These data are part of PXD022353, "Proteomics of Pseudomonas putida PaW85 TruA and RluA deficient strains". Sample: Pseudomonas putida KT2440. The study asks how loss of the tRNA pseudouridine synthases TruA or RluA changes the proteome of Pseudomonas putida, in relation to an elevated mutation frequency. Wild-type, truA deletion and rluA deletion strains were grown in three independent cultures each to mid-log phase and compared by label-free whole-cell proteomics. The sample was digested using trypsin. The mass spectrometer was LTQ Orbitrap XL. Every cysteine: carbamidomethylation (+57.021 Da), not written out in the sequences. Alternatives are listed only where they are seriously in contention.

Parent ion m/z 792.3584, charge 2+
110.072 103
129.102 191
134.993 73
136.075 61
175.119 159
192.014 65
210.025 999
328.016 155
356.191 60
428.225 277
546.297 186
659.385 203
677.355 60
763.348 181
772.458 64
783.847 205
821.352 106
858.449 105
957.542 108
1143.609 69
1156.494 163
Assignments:
y1: 175.119
y6: 763.348
y9: 1156.494
b4: 428.225
b7: 821.352
y3-NH3: 356.191
p-NH3++: 783.847
Candidates:
  RGVDMFDCVMPTR - probable
Formula: C65H106N20O20S3 | Monoisotopic mass: 1582.7054 Da | Mass error: -2.0 ppm | Matched intensity: 32% | Bonds covered: 3 of 12 | Protein match: Queuine tRNA-ribosyltransferase (tgt, Q88PL7) | Taxon: Pseudomonas putida